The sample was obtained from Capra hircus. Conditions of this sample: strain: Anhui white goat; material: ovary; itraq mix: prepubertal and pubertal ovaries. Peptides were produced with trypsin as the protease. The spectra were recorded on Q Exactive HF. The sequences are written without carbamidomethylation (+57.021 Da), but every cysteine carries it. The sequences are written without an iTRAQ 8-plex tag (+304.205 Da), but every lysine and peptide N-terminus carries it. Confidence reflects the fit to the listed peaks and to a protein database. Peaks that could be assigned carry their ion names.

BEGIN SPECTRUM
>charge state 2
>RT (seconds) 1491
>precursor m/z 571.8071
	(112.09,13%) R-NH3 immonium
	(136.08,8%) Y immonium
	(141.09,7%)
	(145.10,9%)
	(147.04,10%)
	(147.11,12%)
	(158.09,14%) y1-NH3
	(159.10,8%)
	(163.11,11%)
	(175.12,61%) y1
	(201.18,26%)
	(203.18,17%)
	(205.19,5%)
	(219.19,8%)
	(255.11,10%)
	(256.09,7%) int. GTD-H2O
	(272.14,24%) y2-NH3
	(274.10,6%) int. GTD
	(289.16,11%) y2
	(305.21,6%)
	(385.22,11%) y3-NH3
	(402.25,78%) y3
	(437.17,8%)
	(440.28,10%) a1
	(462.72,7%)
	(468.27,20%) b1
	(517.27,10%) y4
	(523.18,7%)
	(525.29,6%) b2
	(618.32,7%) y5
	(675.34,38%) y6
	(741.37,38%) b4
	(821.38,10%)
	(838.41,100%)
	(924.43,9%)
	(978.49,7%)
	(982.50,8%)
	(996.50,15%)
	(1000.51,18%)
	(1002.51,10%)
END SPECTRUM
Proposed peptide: YGTDLNR
Certainty: high
Elemental formula: C42[13C]7H79N14[15N]O16
Calculated monoisotopic mass: 1141.6034 Da
Precursor mass error: -3.3 ppm
Intensity explained: 52%
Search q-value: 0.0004
Neutral mass: 1141.600 Da
Residues the ladder does not order: none